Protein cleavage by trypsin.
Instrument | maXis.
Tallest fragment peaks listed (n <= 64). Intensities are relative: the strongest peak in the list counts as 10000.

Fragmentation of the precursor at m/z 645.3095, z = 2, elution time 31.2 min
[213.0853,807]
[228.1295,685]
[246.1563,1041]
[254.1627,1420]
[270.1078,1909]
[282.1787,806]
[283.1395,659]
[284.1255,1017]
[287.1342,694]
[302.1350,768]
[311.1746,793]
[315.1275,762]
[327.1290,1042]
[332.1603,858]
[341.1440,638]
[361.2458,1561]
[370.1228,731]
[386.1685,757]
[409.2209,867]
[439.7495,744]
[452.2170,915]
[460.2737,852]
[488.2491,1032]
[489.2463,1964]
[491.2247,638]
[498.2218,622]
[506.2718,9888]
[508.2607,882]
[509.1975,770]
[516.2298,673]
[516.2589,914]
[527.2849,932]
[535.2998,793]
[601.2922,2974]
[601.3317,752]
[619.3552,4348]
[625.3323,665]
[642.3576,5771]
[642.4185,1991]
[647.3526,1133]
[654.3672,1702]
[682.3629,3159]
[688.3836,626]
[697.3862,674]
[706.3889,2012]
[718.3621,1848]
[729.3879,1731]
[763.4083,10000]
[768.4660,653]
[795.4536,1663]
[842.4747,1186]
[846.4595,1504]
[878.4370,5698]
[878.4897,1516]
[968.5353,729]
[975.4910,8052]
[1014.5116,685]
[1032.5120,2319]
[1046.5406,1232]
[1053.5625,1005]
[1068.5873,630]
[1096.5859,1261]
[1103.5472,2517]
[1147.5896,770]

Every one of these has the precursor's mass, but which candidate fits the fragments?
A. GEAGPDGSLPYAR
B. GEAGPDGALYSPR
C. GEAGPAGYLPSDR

Option A: GEAGPDGSLPYAR. Counting the matched b and y ions gives 12 for A, 8 for B and 6 for C.

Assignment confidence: 0.99
Fragment ions:
  763.41 y7
  506.27 y4
  975.49 y9
  878.44 y8
  619.36 y5
  1103.55 y11
  1032.51 y10
  706.39 y6
  489.25 y4-NH3
  270.11 internal GPD
  327.13 internal GPDG
  246.16 y2
  488.25 y9 2+
  409.22 y3
  332.16 internal PYA
  213.09 internal PD
  509.20 b6-H2O
  315.13 b4
  287.13 a4
  341.14 internal AGPD
  688.38 y6-H2O